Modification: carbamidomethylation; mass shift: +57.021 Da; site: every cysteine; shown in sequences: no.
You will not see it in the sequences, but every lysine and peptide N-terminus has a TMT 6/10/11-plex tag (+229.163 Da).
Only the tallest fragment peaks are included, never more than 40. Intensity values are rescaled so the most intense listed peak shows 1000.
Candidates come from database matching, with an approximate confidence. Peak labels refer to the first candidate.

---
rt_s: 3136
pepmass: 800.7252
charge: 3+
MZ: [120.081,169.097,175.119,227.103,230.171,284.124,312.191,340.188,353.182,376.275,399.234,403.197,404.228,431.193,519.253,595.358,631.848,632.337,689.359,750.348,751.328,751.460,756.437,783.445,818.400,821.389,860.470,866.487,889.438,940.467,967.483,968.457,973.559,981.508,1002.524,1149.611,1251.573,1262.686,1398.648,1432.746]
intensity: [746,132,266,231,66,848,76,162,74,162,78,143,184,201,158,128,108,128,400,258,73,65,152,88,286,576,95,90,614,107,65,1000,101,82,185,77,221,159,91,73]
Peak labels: y_1 +R 175.119; y_3 +QT 404.228; y_4 +D 519.253; y_5 +I 632.337; y_6 +G 689.359; y_7 +E 818.400; y_8 +A 889.438; y_9 +I 1002.524; b_4 750.348; b_5 +A 821.389; b_6 +F 968.457; b_9 +PAD 1251.573; b_10 +F 1398.648; a_6 940.467; internal PA 169.097; internal PAD 284.124; internal DAFP 431.193; immonium F 120.081; tag ion 230.171
Putative IDs:
  EFEDAFPADFIAEGIDQTR [near certain, 99%]
Modifications: only the fixed ones
Chemical formula: C105[13C]4H159N24[15N]O36
Monoisotopic mass: 2399.1484 Da
Precursor mass error: +2.2 ppm
Matched intensity: 74%
Bond coverage: 12 of 18
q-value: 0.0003

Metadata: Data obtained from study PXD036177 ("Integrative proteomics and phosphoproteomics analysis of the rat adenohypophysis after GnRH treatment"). The sample is from Rattus norvegicus. Sample details: material: adenohypophysis; multiplexed conditions: negative control and GnRH (gonadorelin) treated. The digesting enzyme was trypsin. The mass spectrometer used was Q Exactive HF, with HCD as the fragmentation method.